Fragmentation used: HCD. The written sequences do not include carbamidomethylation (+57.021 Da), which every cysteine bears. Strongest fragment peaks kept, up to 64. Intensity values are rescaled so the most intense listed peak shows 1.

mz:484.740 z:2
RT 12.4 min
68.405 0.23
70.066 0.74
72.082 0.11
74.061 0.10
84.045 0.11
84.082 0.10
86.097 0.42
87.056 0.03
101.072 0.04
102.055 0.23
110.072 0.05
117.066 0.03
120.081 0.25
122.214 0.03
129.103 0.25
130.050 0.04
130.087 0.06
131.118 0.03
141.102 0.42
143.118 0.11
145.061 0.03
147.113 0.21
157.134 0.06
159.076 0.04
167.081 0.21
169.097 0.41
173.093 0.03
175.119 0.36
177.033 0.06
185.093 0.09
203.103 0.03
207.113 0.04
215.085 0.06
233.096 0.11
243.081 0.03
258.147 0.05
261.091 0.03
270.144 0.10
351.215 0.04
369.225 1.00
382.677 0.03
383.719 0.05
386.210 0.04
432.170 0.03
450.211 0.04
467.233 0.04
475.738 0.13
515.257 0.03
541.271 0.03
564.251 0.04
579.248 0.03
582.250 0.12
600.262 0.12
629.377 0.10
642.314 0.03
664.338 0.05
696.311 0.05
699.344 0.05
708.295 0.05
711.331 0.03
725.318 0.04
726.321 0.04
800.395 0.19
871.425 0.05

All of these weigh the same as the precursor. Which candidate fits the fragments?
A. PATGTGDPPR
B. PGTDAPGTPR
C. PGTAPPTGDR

A, namely PATGTGDPPR. b and y ions matched: 10 for A, 2 for B and 3 for C.

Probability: 90%
Fragment matches:
| m/z | ion |
|---|---|
| 175.12 | y1 |
| 369.23 | y3 |
| 541.27 | y5 |
| 642.31 | y6 |
| 699.34 | y7 |
| 800.40 | y8 |
| 871.43 | y9 |
| 169.10 | b2 |
| 270.14 | b3 |
| 600.26 | b7 |
| 351.22 | y3-H2O |
| 582.25 | b7-H2O |
| 141.10 | a2 |
| 475.74 | prec-H2O++ |
| 159.08 | int TG |
| 173.09 | int AT |
| 70.07 | imm(P) |
| 74.06 | imm(T) |